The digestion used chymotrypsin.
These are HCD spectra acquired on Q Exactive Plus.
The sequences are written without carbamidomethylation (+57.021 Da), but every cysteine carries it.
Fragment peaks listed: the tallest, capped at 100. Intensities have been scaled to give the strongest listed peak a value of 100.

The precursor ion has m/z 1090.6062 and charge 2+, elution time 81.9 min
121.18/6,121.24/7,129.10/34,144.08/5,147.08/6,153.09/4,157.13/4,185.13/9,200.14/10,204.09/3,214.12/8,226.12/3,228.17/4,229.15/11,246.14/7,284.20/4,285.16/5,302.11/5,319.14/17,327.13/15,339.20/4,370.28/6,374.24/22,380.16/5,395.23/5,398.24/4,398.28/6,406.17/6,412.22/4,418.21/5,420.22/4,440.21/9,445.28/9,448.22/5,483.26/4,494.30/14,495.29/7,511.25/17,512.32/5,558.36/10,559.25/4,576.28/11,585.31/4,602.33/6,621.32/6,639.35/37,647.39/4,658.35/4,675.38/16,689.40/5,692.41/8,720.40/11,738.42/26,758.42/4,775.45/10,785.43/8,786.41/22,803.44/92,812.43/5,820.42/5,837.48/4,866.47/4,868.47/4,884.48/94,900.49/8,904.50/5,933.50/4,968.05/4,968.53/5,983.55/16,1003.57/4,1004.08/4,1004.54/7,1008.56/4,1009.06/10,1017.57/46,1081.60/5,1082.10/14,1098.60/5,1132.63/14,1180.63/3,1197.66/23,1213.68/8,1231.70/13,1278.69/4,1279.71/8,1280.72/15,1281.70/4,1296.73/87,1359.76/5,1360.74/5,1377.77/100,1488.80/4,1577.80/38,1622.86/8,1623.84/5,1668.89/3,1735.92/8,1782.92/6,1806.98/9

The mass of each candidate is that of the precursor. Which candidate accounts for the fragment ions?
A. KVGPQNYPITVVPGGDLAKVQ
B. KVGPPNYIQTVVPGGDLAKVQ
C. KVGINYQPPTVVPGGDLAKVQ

Best fit: C

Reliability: almost certain, 99%
Fragment annotation:
- 1377.77: y(14)
- 884.48: y(9)
- 803.44: b(7)
- 1296.73: b(12)
- 1017.57: b(20)^2+
- 1197.66: b(11)
- 374.24: y(3)
- 786.41: b(7)-17
- 511.25: internal-PGGDLA
- 983.55: y(10)
- 675.38: b(6)
- 1280.72: y(13)
- 327.13: internal-PGGD
- 1082.10: parent-17^2+
- 494.30: internal-PPTVV
- 775.45: a(7)
- 200.14: internal-AK
- 558.36: y(5)
- 1009.06: b(20)-17^2+
- 1806.98: b(18)
- 445.28: y(4)
- 185.13: internal-LA
- 440.21: internal-PGGDL
- 900.49: b(8)
- 1735.92: b(17)
- 1279.71: b(12)-17
- 1622.86: b(16)
- 785.43: b(7)-18
- 246.14: y(2)
- 495.29: b(5)-17
- 1782.92: y(17)
- 398.28: b(4)
- 370.28: a(4)
- 147.08: y(1)
- 406.17: internal-NYQ
- 1360.74: y(14)-17
- 689.40: y(14)^2+
- 512.32: b(5)
- 448.22: internal-GINY
- 285.16: internal-GIN
- 1098.60: b(10)
- 1081.60: parent-18^2+
- 1359.76: y(14)-18
- 1488.80: y(15)-17
- 647.39: a(6)
- 658.35: b(6)-17
- 1008.56: b(20)-18^2+
- 157.13: internal-LA-28
- 866.47: y(9)-18
- 968.05: b(19)^2+
- 228.17: b(2)
- 868.47: b(17)^2+
- 226.12: internal-QP
- 1180.63: b(11)-17
- 1668.89: y(16)